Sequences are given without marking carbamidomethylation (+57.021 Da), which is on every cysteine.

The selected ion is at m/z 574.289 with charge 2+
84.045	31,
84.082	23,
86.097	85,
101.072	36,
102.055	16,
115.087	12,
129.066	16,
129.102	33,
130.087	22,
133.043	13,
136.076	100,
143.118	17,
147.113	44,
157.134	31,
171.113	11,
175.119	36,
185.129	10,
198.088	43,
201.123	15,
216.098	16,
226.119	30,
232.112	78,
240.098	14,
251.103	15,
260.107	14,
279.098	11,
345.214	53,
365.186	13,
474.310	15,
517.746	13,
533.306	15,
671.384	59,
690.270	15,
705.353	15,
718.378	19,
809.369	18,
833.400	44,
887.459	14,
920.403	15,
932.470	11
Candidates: {"GSAVDEDVVTR": 0.99}
Chemical formula: C46H78N14O20 | Calculated monoisotopic mass: 1146.5517 Da | Matched intensity: 20% | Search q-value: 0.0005 | Measured neutral mass: 1146.563 Da
Peaks accounted for: 84.045 imm E-H2O | 102.055 imm E | 175.119 y1 | 198.088 b3-H2O | 216.098 b3 | 718.378 y6 | 833.400 y7 | 932.470 y8

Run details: Biological source: Felis catus. The proteins were cleaved with trypsin. Instrument = Q Exactive HF; fragmentation = HCD.